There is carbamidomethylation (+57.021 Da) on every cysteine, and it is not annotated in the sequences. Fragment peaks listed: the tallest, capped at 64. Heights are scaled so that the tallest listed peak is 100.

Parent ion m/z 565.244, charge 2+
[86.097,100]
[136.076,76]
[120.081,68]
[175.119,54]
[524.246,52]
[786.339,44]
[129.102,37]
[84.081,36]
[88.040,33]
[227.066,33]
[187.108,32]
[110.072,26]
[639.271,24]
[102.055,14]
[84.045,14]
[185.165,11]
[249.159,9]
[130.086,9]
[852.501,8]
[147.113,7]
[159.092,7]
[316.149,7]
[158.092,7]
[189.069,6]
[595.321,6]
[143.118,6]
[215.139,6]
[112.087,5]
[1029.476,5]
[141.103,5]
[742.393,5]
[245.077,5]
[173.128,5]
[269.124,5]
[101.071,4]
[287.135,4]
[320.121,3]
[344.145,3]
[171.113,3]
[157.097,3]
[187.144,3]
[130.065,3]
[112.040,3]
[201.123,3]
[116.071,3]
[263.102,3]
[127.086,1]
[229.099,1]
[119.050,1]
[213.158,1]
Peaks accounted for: 175.119 -> y1 +R | 524.246 -> y4 +GYE | 639.271 -> y5 +D | 786.339 -> y6 +F | 245.077 -> b2 +[Acetyl]-SD | 344.145 -> b3 +V | 158.092 -> y1-NH3 | 287.135 -> y2-NH3 | 227.066 -> b2-H2O | 102.055 -> a1 | 316.149 -> a3 | 263.102 -> int FD | 320.121 -> int FDG | 84.045 -> Imm-E-H2O | 88.040 -> Imm-D | 112.087 -> Imm-R-NH3 | 120.081 -> Imm-F | 136.076 -> Imm-Y
Match: [Acetyl]-SDVFDGYER - firm, 99%
Share of listed intensity explained: 55% | Backbone bonds with an ion: 5 of 8 | Protein match: Vesicle transport v-SNARE 11 (VTI11, Q9SEL6) | Protein positions: 2-10 | Protein's organism: Arabidopsis thaliana | Neutral mass: 1128.473 Da

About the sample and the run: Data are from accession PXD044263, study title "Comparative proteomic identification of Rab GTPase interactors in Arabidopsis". Derived from Arabidopsis thaliana. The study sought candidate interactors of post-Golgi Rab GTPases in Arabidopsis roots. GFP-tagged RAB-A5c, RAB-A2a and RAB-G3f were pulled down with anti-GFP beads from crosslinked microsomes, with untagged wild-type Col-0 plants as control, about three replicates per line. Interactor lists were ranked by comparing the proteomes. Conditions of this sample: strain: Col-0; material: roots; treatment: naphthyl acetic acid; dose: 5 µM; time: 3 days after treatment (17 days growth); medium: 0.3x Murashige and Skoog, 1% sucrose, liquid; extract: anti-GFP co-immunoprecipitation of crosslinked microsomes. The peptides come from proteins digested with trypsin. The peptides were measured on Q Exactive.